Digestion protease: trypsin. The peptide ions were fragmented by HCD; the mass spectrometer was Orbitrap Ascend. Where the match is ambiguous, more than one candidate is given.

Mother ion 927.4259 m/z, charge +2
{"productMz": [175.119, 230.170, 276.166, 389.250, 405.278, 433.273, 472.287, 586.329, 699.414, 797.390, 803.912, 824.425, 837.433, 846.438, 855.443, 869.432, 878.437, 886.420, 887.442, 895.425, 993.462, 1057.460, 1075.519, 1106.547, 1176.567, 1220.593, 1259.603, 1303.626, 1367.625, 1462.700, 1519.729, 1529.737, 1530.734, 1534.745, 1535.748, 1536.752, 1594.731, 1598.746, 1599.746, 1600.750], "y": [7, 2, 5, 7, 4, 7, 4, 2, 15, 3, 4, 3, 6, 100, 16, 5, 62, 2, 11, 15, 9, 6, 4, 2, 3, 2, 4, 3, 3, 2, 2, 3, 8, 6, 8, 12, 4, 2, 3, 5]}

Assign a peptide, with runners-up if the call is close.
(tmtpro)-QM(ox)TC(cam)TDINT(ph)LTR [very strong, 99%]

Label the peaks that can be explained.
175.119: y1; 276.166: y2; 389.250: y3; 797.390: y6; 433.273: b1; 1057.460: b6; 472.287: y4-H3PO4; 586.329: y5-H3PO4; 699.414: y6-H3PO4; 1075.519: y9-H3PO4; 1176.567: y10-H3PO4; 993.462: b6-CH4SO; 1106.547: b7-CH4SO; 1220.593: b8-CH4SO; 1367.625: b9-H3PO4; 405.278: a1; 878.437: prec-H3PO4 2+; 895.425: prec-CH4SO 2+

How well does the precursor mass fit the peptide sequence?
The m/z calculates to 927.4265, so the error is -0.7 ppm.

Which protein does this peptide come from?
Outer dense fiber protein 2 (ODF2, Q5BJF6), residues 240 to 251.